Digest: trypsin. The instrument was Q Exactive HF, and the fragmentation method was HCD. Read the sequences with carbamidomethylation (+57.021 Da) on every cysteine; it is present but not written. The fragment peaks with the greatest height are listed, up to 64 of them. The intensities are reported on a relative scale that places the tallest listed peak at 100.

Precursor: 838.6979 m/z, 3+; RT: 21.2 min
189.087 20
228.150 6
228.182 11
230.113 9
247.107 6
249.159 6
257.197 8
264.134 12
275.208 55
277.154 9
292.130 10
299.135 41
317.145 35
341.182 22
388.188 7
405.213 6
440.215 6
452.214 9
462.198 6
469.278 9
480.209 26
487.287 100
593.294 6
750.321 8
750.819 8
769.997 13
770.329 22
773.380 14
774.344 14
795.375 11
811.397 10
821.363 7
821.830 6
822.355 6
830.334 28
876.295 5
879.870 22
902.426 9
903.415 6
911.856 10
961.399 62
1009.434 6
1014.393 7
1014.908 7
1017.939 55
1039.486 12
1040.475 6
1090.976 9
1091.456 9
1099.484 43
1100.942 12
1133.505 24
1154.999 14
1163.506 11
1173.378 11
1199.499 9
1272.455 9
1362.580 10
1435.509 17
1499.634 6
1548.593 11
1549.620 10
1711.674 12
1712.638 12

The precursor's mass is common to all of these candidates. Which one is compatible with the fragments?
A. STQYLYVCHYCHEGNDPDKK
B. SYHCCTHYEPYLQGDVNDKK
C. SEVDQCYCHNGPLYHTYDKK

A
b and y ions with a match: 18 for A, 1 for B and 2 for C.

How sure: 0.99
Peak labels: {"b2+": 189.087, "internal TQ": 230.113, "internal YL-CO": 249.159, "y2-H2O+": 257.197, "internal QY-CO": 264.134, "y2+": 275.208, "internal YL": 277.154, "internal QY": 292.130, "b3-H2O+": 299.135, "b3+": 317.145, "internal PDK": 341.182, "internal QYL": 405.213, "internal YLY": 440.215, "a4+": 452.214, "b4-H2O+": 462.198, "y4-H2O+": 469.278, "b4+": 480.209, "y4+": 487.287, "b5+": 593.294, "y12++": 750.321, "y12++ isotope": 750.819, "y7+": 773.380, "y13-NH3++": 821.830, "y13++": 830.334, "y14++": 879.870, "y8+": 902.426, "y15++": 961.399, "y16-NH3++": 1009.434, "y16++": 1017.939, "y9+": 1039.486, "y17++": 1099.484, "y18-NH3++": 1154.999, "y18++": 1163.506, "y11+": 1362.580, "y12+": 1499.634}